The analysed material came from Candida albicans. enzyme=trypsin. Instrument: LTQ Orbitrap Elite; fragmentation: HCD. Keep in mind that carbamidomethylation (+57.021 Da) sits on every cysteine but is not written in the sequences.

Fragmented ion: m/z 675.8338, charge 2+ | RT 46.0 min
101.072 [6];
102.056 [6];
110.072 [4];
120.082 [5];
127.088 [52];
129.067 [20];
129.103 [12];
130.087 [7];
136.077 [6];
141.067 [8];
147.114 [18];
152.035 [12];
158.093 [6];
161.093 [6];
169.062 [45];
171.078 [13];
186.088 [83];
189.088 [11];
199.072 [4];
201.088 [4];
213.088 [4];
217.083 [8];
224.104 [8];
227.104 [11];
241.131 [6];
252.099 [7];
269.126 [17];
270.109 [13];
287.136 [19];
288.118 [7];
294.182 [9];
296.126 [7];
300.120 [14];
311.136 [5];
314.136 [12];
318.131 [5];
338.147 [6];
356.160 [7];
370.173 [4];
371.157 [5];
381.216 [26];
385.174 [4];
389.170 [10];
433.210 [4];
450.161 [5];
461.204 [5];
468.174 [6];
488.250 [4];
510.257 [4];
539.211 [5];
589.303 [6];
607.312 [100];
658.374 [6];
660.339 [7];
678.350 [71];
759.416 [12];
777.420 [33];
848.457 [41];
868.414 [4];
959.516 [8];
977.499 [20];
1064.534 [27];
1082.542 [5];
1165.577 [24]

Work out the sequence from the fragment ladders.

Neutral mass 1349.653 Da (precursor m/z 675.8338, 2+).

With water plus a proton (19.018) as the starting point, the y ladder from the C-terminus reads:
y1 147.114: +128.096 = K
y2 294.182: +147.068 = F
y3 381.216: +87.034 = S
y4 510.257: +129.041 = E
y5 607.312: +97.055 = P
y6 678.350: +71.038 = A
y7 777.420: +99.070 = V
y8 848.457: +71.037 = A
y9 977.499: +129.042 = E
y10 1064.534: +87.035 = S
y11 1165.577: +101.043 = T
Spacing between the final y ion and MH+: 185.08 = perhaps A + N, or G + Q (order unknown)

From the N-terminus, the b series, with one proton (1.007) as its origin:
b2 186.088: +185.081 = perhaps A + N, or G + Q (order unknown)
b3 287.136: +101.048 = T

These singly charged ions give only part of the sequence: <185.081>TSEAVAPESFK.

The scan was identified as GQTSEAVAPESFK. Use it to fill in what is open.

185.081 = GQ (calculated 185.080)
The whole peptide comes to 1349.646 Da, against 1349.653 measured.

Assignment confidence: near certain, 99%
Peak annotations: 147.11 = y1; 294.18 = y2; 381.22 = y3; 510.26 = y4; 607.31 = y5; 678.35 = y6; 777.42 = y7; 848.46 = y8; 977.50 = y9; 1064.53 = y10; 1165.58 = y11; 186.09 = b2; 287.14 = b3; 129.10 = y1-H2O; 130.09 = y1-NH3; 589.30 = y5-H2O; 660.34 = y6-H2O; 759.42 = y7-H2O; 169.06 = b2-NH3; 269.13 = b3-H2O; 270.11 = b3-NH3; 356.16 = b4-H2O; 158.09 = a2; 161.09 = internal TS-CO; 171.08 = internal TS-H2O; 189.09 = internal TS; 199.07 = internal SE-H2O; 201.09 = internal EA; 217.08 = internal SE; 227.10 = internal PE; 296.13 = internal PES-H2O; 300.12 = internal TSE-H2O; 314.14 = internal PES; 318.13 = internal TSE; 385.17 = internal APES; 389.17 = internal TSEA; 461.20 = internal PESF; 101.07 = Imm-Q; 102.06 = Imm-E; 120.08 = Imm-F